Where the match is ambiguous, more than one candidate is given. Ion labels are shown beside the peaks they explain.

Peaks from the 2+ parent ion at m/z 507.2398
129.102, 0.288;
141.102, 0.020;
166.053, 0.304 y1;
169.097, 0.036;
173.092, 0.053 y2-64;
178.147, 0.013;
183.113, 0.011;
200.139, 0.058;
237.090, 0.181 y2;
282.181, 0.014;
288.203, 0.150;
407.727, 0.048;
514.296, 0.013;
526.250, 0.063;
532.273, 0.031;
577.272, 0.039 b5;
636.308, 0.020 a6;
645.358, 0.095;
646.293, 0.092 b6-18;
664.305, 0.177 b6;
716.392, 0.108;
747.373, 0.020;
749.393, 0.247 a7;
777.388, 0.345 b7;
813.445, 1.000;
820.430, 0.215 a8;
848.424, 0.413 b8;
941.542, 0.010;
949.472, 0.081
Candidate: RAYDASLAM[+15.9949]
Assignment confidence: high, 85%
Runners-up: LHPNDSLAM[+15.9949] - very low, 15%
Modifications: oxidation on M9
Formula: C42H68N12O15S
Calculated monoisotopic mass: 1012.4648 Da
Explained intensity: 50%
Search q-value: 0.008
From protein: Translation initiation factor eIF2B subunit gamma (EIF2B3, Q9NR50)
Protein positions: 122-130

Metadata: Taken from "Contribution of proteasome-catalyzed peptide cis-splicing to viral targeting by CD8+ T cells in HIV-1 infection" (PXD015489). Source organism: Homo sapiens. The study asks whether proteasome-catalyzed peptide cis-splicing generates HLA class I-bound HIV-1 epitopes on infected cells. HLA-I peptides were immunoprecipitated from HIV-1-infected and uninfected human cell lines (C8166 T cells and CD4.221 single HLA allele transfectants) and sequenced de novo by LC-MS/MS to find spliced viral peptides. Sample details: strain: CD4.221 HLA-C*03:03 transfectant; material: B cell line cells; treatment: HIV-1 NL4-3 infection; extract: HLA class I-bound peptides (W6/32 immunoprecipitation). Keep in mind that nobody digested this sample with a protease before measuring it. Measurements were performed with Orbitrap Fusion Lumos as the instrument.